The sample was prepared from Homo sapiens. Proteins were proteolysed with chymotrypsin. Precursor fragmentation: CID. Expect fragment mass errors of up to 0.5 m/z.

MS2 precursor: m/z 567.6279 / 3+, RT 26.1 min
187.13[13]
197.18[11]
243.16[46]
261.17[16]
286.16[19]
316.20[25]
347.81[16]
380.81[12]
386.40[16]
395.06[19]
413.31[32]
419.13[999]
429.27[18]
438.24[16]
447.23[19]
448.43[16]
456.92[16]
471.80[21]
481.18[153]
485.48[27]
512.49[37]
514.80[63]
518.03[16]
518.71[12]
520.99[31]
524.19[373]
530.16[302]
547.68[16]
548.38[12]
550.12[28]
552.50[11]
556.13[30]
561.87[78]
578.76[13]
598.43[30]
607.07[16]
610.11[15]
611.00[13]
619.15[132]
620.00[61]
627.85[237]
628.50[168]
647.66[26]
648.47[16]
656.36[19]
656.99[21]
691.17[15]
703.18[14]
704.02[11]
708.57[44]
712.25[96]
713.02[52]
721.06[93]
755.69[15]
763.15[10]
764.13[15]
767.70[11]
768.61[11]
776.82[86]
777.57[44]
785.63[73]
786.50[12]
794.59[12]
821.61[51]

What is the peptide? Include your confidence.
#1 REGRRGSIQVDGEEL | 99%

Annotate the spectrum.
243.16: y2-H2O | 419.13: b11+++ | 481.18: b4-H2O or b13+++ | 520.99: b9++ | 524.19: b14+++ | 627.85: b11++ | 708.57: y13++ | 721.06: b13++ | 776.82: b14-H2O++ or b14-NH3++ | 785.63: b14++

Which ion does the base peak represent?
m/z 419.13 is b11+++: the first 11 residues (REGRRGSIQVD), charge 3+.

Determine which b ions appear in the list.
b9, b11, b13 and b14.

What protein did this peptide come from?
Basement membrane-specific heparan sulfate proteoglycan core protein (HSPG2, P98160), residues 4300 to 4314.